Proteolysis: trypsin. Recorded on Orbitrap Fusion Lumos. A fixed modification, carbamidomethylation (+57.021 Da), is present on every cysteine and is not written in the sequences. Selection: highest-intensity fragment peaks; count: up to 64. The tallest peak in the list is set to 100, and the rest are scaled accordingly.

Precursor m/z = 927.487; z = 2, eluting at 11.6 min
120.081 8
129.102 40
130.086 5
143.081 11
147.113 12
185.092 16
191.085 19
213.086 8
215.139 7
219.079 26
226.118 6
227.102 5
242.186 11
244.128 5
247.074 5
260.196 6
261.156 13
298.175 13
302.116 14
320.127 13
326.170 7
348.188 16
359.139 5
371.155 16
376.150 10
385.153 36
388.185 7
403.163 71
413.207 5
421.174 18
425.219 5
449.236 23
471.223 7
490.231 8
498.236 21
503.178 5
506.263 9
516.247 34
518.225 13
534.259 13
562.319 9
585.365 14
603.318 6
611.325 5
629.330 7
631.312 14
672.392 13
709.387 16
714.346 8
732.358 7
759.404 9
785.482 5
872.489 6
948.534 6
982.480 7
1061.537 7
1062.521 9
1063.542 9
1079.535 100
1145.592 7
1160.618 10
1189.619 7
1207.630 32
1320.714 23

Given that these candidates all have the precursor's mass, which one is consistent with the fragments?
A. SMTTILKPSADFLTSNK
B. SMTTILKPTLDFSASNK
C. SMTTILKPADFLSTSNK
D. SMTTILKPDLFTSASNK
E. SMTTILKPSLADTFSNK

SMTTILKPSADFLTSNK (A). Totals of matched b and y ions: 16 for A, 13 for B, 14 for C, 13 for D and 12 for E.

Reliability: 99%
Ion assignments: 120.08 imm F; 129.10 y1-18; 130.09 y1-17; 147.11 y1; 185.09 internal PS; 191.09 a2; 215.14 internal TI; 219.08 b2; 242.19 internal LK; 244.13 y2-17; 261.16 y2; 302.12 b3-18; 320.13 b3; 348.19 y3; 371.16 internal PSAD; 403.16 b4-18; 421.17 b4; 449.24 y4; 506.26 a5; 516.25 b5-18; 518.23 internal PSADF; 534.26 b5; 562.32 y5; 629.33 b6-18; 631.31 internal PSADFL; 709.39 y6; 872.49 b8; 982.48 y9; 1079.54 y10; 1145.59 b11; 1189.62 y11-18; 1207.63 y11; 1320.71 y12